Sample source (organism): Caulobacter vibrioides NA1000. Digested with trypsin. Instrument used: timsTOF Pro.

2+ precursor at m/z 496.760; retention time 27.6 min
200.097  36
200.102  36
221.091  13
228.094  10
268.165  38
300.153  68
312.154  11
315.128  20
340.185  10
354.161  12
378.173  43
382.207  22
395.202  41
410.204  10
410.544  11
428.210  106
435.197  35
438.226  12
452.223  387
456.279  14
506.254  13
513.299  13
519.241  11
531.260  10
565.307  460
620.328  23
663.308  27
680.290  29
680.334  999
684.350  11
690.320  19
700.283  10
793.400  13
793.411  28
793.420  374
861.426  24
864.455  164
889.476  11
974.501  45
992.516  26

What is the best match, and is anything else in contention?
GAALDIGGYR, firm

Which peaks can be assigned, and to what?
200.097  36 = ?
200.102  36 = b3
221.091  13 = int. GY
228.094  10 = ?
268.165  38 = ?
300.153  68 = int. ALD
312.154  11 = ?
315.128  20 = ?
340.185  10 = ?
354.161  12 = ?
378.173  43 = y3-NH3
382.207  22 = ?
395.202  41 = y3
410.204  10 = b5-H2O
410.544  11 = ?
428.210  106 = b5
435.197  35 = y4-NH3
438.226  12 = ?
452.223  387 = y4
456.279  14 = ?
506.254  13 = ?
513.299  13 = ?
519.241  11 = ?
531.260  10 = ?
565.307  460 = y5
620.328  23 = ?
663.308  27 = y6-NH3
680.290  29 = ?
680.334  999 = y6
684.350  11 = ?
690.320  19 = ?
700.283  10 = ?
793.400  13 = ?
793.411  28 = ?
793.420  374 = y7
861.426  24 = ?
864.455  164 = y8
889.476  11 = ?
974.501  45 = ?
992.516  26 = precursor

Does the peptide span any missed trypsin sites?
Zero.

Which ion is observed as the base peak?
At m/z 680.334: y6, corresponding to the last 6 residues (DIGGYR), charge 1+.

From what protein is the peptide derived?
phosphoserine transaminase (CCNA_03323, A0A0H3CCZ2), residues 347 to 356.